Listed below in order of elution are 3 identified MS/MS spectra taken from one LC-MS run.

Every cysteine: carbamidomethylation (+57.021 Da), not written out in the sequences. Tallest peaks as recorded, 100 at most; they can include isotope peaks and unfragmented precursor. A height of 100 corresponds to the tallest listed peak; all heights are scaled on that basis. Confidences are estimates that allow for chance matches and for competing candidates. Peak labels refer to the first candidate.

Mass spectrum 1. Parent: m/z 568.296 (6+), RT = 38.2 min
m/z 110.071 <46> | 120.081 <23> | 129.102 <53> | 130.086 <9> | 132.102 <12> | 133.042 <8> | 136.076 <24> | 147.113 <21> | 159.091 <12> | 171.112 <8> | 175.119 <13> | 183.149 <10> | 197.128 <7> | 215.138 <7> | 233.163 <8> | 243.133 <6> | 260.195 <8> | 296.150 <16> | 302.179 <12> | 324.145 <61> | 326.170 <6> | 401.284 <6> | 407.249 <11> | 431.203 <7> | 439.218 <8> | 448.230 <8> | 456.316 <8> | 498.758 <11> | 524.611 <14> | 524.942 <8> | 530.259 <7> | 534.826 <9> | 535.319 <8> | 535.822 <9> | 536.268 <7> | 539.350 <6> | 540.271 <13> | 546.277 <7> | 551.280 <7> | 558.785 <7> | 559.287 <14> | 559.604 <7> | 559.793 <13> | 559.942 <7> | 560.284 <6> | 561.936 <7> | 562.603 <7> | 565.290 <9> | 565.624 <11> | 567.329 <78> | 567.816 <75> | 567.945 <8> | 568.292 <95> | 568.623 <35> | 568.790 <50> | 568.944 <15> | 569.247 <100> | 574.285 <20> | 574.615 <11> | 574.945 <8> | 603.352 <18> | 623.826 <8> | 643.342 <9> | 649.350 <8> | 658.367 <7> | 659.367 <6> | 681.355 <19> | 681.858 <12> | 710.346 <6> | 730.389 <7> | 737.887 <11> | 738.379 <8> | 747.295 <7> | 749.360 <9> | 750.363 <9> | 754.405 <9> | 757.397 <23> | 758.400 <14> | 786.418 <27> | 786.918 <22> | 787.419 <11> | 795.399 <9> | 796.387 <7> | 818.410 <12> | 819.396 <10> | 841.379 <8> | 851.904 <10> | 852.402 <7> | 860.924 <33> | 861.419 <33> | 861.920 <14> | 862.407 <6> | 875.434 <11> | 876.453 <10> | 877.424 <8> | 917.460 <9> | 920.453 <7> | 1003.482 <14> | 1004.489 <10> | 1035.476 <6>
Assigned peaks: 147.113 y1 +K | 260.195 y2 +L | 603.352 y5 +PVM(+15.99) | 302.179 y5 2+ | 623.826 y10 2+ | 681.355 y11 2+ +D | 737.887 y12 2+ +I | 786.418 y13 2+ +P | 524.611 y13 3+ | 875.434 y22 3+ | 407.249 b3 +LRH | 448.230 b7 2+ | 498.758 b8 2+ +T | 536.268 b13 3+ | 860.924 b14 2+ +N | 574.285 b14 3+ | 917.460 b15 2+ +I | 129.102 y1-H2O | 130.086 y1-NH3 | 539.350 y5-CH4SO | 551.280 y9-NH3 2+ | 649.350 y11-CH4SO 2+ | 439.218 b7-H2O 2+ | 795.399 b13-NH3 2+ | 851.904 b14-H2O 2+ | 565.290 precursor-H2O 6+ | 568.292 precursor 6+ | 326.170 PID internal | 110.071 imm(H) | 133.042 imm(C(cam)) | 159.091 imm(W) | 524.942 y13 3+ M+1 | 574.615 b14 3+ M+1 | 574.945 b14 3+ M+2 | 681.858 y11 2+ M+1 | 786.918 y13 2+ M+1 | 787.419 y13 2+ M+2 | 852.402 b14-H2O 2+ M+1 | 861.419 b14 2+ M+1 | 861.920 b14 2+ M+2
Suggested sequence: LRHLCTNTWVHSTNIPIDKEEEKPVM(+15.99)LK (confidence 0.99)
Share of listed intensity explained: 42%; Bonds covered: 13 of 27; Order not fixed by the main ion series: L1-H3, L4-T6, W9-T13, K19-K23, P24-M26

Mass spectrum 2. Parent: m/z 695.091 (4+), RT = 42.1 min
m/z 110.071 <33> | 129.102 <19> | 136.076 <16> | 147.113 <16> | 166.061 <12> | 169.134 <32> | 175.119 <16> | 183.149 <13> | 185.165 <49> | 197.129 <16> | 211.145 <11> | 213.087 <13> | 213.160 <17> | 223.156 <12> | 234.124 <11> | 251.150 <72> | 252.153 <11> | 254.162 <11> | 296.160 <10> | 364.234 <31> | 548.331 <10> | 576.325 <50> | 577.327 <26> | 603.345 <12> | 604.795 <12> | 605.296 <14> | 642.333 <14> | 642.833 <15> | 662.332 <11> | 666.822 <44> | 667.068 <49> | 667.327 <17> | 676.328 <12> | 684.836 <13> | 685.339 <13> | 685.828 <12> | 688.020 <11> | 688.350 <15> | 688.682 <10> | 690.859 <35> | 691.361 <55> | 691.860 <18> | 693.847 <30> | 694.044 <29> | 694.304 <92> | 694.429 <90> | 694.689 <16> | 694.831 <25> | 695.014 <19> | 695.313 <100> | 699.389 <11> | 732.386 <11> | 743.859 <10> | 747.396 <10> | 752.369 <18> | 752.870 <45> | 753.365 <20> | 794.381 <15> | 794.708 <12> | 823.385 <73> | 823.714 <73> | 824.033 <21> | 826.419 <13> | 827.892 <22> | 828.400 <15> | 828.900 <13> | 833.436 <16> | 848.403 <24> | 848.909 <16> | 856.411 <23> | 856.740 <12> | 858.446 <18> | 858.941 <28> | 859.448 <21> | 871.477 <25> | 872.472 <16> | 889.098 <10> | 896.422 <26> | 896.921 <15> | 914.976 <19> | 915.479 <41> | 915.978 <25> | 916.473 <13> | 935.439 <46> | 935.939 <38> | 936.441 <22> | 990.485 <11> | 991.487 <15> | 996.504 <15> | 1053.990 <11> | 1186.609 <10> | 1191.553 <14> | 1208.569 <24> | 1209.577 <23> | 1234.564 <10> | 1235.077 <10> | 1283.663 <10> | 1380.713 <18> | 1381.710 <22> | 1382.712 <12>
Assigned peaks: 147.113 y1 +K | 827.892 y13 2+ | 896.422 y14 2+ +H | 794.381 y20 3+ | 1234.564 y21 2+ +S | 823.385 y21 3+ | 856.411 y22 3+ +V | 666.822 y23 4+ +P | 211.145 b2 +LP | 747.396 b14 2+ | 129.102 y1-H2O | 183.149 a2 | 110.071 imm(H) | 136.076 imm(Y) | 667.068 y23 4+ M+1 | 794.708 y20 3+ M+1 | 823.714 y21 3+ M+1 | 828.400 y13 2+ M+1 | 828.900 y13 2+ M+2 | 856.740 y22 3+ M+1 | 896.921 y14 2+ M+1
Suggested sequence: LPVSSSTSNLHVDREQDVITCYEK (confidence 0.99)
Share of listed intensity explained: 22%; Bonds covered: 8 of 23; From protein: Tetratricopeptide repeat protein 7B (Ttc7b, E9Q6P5); Species: Mus musculus; Order not fixed by the main ion series: S5-L10, V12-R14, E15-E23

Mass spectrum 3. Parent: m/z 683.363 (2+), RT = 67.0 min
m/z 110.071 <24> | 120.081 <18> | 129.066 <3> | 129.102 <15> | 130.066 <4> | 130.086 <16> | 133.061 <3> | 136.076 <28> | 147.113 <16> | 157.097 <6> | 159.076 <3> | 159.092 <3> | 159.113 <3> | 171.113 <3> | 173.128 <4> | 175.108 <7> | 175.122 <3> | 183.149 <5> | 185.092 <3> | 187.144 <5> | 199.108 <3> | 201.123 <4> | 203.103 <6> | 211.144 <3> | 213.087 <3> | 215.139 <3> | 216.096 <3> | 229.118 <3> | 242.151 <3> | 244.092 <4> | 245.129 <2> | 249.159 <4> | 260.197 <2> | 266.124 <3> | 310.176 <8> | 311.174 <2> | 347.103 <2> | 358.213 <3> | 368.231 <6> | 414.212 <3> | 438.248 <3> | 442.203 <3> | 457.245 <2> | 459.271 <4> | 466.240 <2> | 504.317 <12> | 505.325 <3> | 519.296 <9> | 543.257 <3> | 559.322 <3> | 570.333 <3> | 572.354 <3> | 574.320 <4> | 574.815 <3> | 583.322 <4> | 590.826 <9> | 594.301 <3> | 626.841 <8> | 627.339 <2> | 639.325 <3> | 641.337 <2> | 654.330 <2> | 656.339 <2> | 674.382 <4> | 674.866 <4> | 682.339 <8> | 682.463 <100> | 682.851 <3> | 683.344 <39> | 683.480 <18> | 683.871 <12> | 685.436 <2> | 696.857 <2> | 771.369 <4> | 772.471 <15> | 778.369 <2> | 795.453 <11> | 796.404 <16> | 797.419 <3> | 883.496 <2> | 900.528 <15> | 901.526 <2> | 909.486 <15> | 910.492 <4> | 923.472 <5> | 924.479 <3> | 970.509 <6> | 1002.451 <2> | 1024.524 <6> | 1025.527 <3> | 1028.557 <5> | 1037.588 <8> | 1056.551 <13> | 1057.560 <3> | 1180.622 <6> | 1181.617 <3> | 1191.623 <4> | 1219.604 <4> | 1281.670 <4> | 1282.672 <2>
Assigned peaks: 147.113 y1 +K | 310.176 y2 +Y | 457.245 y3 +F | 570.333 y4 +L | 796.404 b6 | 909.486 b7 +L | 1056.551 b8 +F | 1219.604 b9 +Y | 129.102 y1-H2O | 130.086 y1-NH3 | 1028.557 a8 | 1191.623 a9 | 120.081 imm(F) | 136.076 imm(Y) | 910.492 b7 M+1 | 1057.560 b8 M+1
Suggested sequence: TRYIFDLFYK (confidence 0.90)
Share of listed intensity explained: 25%; Bonds covered: 4 of 9; From protein: Protein BUD31 homolog (BUD31, P41223); Species: Homo sapiens; Order not fixed by the main ion series: T1-D6

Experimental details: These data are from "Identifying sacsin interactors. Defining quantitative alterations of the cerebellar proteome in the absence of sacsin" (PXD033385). The study's record names Homo sapiens and Mus musculus. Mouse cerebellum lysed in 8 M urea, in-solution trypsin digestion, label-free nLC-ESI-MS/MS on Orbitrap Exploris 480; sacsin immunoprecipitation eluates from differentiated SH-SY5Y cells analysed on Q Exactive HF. Protein cleavage by trypsin. Ions fragmented via HCD.